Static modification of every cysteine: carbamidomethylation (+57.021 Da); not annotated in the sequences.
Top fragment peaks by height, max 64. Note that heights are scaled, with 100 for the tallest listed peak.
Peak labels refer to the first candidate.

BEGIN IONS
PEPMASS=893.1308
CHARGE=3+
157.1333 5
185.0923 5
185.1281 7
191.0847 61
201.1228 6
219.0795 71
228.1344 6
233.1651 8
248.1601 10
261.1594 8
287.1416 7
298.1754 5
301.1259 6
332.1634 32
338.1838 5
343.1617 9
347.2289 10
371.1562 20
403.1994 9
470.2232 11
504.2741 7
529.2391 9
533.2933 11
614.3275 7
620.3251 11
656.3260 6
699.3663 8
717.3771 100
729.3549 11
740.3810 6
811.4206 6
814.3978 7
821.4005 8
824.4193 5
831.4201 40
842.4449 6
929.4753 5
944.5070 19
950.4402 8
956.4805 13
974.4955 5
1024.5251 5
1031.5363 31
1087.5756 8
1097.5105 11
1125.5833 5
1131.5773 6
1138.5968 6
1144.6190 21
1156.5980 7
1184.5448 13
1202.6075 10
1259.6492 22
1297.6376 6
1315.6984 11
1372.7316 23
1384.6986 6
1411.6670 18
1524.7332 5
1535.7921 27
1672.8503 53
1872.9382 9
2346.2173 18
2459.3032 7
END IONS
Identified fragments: 248.16: y2, 347.23: y3, 533.29: y5, 620.33: y6, 717.38: y7, 831.42: y8, 944.51: y9, 1031.54: y10, 1144.62: y11, 1259.65: y12, 1372.73: y13, 1535.79: y14, 1672.85: y15, 2346.22: y22, 2459.30: y23, 219.08: b2, 332.16: b3, 403.20: b4, 699.37: y7-H2O, 814.40: y8-NH3, 191.08: a2, 157.13: internal-IA-CO, 185.09: internal-PS, 185.13: internal-IA, 201.12: internal-TV, 228.13: internal-LN, 338.18: internal-TVH, 371.16: internal-PSGE, 470.22: internal-PSGEV, 529.24: internal-HYLD
Rank 1: SMIASTTITVHYLDLSLNPSGEVTK
Reliability: 99%
Formula: C117H193N29O40S
Calculated mass: 2676.3680 Da
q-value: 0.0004
Neutral mass: 2676.371 Da
Order not shown by the fragments: S1-M2, S5-V10, G21-E22, T24-K25

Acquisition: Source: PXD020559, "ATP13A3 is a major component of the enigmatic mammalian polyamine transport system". The specimen is from Cricetulus griseus. Recorded for this sample: strain: CHO cells; material: cells; extract: membrane fraction. Protease for the digest: trypsin. Instrument for these spectra: Q Exactive HF. Fragment peaks have been charge-reduced to 1+ wherever their charge could be determined.